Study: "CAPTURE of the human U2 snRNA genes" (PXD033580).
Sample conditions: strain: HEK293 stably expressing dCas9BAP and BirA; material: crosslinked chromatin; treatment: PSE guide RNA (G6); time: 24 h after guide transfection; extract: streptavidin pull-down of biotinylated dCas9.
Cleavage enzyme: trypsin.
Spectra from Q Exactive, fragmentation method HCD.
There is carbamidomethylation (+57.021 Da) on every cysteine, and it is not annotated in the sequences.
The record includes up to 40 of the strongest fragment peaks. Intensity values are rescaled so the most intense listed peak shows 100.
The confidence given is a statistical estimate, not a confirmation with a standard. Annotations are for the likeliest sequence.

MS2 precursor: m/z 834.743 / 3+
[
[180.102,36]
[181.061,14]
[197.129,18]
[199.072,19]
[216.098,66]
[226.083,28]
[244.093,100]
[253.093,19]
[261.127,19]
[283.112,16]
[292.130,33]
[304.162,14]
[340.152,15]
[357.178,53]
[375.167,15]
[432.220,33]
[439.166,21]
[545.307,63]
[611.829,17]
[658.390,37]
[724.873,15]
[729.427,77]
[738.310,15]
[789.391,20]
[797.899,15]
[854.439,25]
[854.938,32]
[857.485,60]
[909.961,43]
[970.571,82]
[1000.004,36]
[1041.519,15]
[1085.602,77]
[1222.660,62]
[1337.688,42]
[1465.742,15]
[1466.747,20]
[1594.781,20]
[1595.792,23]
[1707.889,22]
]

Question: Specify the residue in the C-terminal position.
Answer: R (arginine).

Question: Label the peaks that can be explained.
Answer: 304.16 is y(2); 432.22 is y(3); 545.31 is y(4); 658.39 is y(5); 729.43 is y(6); 857.49 is y(7); 970.57 is y(8); 1085.60 is y(9); 1222.66 is y(10); 611.83 is y(10) 2+; 1337.69 is y(11); 1465.74 is y(12); 1594.78 is y(13); 797.90 is y(13) 2+; 1707.89 is y(14); 854.44 is y(14) 2+; 1000.00 is y(16) 2+; 244.09 is b(2); 357.18 is b(3); 789.39 is y(13)-NH3 2+; 909.96 is y(15)-NH3 2+; 226.08 is b(2)-H2O; 340.15 is b(3)-NH3; 216.10 is a(2); 253.09 is int. DH; 261.13 is int. LM[+15.9949]; 292.13 is int. YQ; 439.17 is int. M[+15.9949]YQ; 854.94 is y(14) 2+ isotope; 1466.75 is y(12) isotope; 1595.79 is y(13) isotope

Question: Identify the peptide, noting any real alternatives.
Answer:
- NELM[+15.9949]YQLEQDHDLQAILQER: 99%

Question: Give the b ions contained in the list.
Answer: b2 and b3.

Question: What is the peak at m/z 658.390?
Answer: What appears at m/z 658.390 is y(5), namely the last 5 residues (ILQER), charge 1+.

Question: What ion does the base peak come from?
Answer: m/z: 244.093 | Ion: b(2) | Description: the first 2 residues (NE), charge 1+

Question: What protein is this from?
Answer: ATP-dependent RNA helicase A (DHX9, Q08211), residues 366 to 385.